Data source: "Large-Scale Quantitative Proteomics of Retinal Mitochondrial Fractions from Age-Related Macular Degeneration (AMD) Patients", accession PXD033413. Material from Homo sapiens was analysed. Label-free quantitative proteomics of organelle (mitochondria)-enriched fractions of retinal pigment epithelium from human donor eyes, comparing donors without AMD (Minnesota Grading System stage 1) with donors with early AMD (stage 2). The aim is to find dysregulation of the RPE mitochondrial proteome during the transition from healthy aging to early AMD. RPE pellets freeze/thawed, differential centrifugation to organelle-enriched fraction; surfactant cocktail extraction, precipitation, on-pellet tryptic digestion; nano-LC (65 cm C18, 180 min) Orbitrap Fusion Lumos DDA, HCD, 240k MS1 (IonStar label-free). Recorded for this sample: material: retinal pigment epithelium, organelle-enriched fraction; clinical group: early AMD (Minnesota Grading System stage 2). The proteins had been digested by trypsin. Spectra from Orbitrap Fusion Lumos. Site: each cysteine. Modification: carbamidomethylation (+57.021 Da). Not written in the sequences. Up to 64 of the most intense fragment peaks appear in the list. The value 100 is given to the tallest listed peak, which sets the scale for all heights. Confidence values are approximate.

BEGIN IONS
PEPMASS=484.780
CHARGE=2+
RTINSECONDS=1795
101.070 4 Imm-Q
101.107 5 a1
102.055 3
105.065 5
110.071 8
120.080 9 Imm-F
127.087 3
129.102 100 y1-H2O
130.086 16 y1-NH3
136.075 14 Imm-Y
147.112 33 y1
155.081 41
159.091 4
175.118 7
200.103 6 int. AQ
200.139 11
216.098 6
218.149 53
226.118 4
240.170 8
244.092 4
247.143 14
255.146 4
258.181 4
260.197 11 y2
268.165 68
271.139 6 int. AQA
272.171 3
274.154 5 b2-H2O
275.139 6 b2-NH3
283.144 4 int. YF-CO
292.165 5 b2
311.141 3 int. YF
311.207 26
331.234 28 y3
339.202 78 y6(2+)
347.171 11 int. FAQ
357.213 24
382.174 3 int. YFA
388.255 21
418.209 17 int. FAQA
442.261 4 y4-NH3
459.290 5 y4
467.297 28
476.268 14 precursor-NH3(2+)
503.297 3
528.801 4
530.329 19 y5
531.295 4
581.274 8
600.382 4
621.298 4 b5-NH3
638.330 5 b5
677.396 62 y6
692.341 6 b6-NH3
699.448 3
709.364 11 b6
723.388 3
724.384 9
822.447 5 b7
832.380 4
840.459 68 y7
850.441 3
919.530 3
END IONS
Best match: KYFAQALK, confident, 99%
Modified residues: none
Monoisotopic mass: 967.5491 Da
Explained intensity: 59%
Bond coverage: 7 of 7
Protein match: ER membrane protein complex subunit 2 (EMC2, Q15006)
Location: 213-220
Precursor neutral mass: 967.545 Da
Residues the ladder does not order: none